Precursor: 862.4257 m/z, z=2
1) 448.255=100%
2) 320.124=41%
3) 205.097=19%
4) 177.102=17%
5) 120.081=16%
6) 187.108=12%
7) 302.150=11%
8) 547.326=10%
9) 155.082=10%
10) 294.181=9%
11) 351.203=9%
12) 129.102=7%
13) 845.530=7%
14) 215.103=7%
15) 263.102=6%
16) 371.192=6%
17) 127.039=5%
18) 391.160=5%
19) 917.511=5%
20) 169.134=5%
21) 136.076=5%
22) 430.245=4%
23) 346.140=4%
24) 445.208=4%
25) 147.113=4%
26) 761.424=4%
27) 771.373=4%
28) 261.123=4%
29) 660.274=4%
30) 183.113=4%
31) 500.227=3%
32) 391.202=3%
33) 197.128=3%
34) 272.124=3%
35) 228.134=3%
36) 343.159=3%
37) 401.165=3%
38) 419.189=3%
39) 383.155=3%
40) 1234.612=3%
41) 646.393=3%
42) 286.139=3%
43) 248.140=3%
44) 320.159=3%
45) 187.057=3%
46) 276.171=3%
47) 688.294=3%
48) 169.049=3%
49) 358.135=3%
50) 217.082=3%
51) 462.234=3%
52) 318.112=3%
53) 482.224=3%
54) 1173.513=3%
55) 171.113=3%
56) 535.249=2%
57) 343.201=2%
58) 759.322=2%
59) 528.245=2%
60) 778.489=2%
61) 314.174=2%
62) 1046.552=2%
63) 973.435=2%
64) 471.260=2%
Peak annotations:
ion	m/z
y1 +K	147.113
y2 +F	294.181
y3 +G	351.203
y4 +P	448.255
y5 +V	547.326
y6 +V	646.393
y7 +D	761.424
y9 +GV	917.511
y10 +E	1046.552
y12 +GM	1234.612
b2 +GF	205.097
b3 +D	320.124
b4 +V	419.189
y1-H2O	129.102
y2-H2O	276.171
y4-H2O	430.245
a2	177.102
internal PG	155.082
internal VP-CO	169.134
internal VA	171.113
internal DV-CO	187.108
internal VP	197.128
internal DV	215.103
internal VAG	228.134
internal FD	263.102
internal GVD	272.124
internal DVA	286.139
internal PGF	302.150
internal GME	318.112
internal DVAG	343.159
internal GVDV	371.192
internal EGVD	401.165
imm. F	120.081
Candidate sequences:
#1 GFDVAGMEGVDVVPGFK, 0.99
Modifications: none | Calculated monoisotopic mass: 1722.8287 Da | Precursor mass error: +4.7 ppm | Explained intensity: 77%

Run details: Conditions of this sample: organism: Alternaria alternata; material: resting conidia. The enzyme used for digestion was trypsin. MS instrument: Q Exactive.